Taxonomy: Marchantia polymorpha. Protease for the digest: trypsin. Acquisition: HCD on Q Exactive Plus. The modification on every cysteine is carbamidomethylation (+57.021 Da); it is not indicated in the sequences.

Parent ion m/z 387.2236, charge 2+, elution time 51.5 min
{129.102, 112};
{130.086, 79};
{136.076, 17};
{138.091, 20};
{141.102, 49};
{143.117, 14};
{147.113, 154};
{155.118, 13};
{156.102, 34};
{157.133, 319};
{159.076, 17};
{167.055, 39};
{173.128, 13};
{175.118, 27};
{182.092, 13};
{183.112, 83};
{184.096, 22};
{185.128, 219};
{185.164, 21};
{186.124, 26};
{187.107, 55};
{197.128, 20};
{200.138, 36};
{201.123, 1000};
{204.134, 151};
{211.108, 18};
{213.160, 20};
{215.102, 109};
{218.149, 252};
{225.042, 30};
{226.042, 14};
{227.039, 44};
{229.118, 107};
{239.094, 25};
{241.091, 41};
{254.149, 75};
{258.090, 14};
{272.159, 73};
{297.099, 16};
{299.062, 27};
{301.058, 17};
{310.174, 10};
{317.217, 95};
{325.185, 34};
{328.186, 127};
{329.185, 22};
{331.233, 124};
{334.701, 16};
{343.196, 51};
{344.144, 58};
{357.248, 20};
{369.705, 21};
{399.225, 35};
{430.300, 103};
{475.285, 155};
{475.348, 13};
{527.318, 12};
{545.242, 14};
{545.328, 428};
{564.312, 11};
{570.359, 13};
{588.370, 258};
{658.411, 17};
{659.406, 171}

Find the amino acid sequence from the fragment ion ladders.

The precursor sits at m/z 387.2236 with charge 2+, so the neutral mass is 772.433 Da.

We read the y series from the C-terminus, starting from water plus a proton (19.018):
y1 147.113: +128.095 = K
y2 218.149: +71.036 = A
y3 331.233: +113.084 = L/I
y4 430.300: +99.067 = V
y5 545.328: +115.028 = D
y6 658.411: +113.083 = L/I
Final y -> MH+: 115.03 = D

b ions read from the N-terminal end; the starting point is a proton (1.007):
b2 229.118: +228.111 = a gap that could be D + L/I, or E + V, or M + P
b3 344.144: +115.026 = D

matched_peptide = DLDVLAK; calculated_mass = 772.433 Da. The mass differences alone cannot distinguish L from I.

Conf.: 0.99
Matched peaks:
129.102 y1-H2O
130.086 y1-NH3
147.113 y1
157.133 int LA-CO
185.128 int LA
185.164 int VL-CO
187.107 int DV-CO
200.138 y2-H2O
201.123 a2
211.108 b2-H2O
213.160 int VL
215.102 int DV
218.149 y2
229.118 b2
328.186 int LDV
331.233 y3
344.144 b3
399.225 int DVLA
430.300 y4
527.318 y5-H2O
545.328 y5
658.411 y6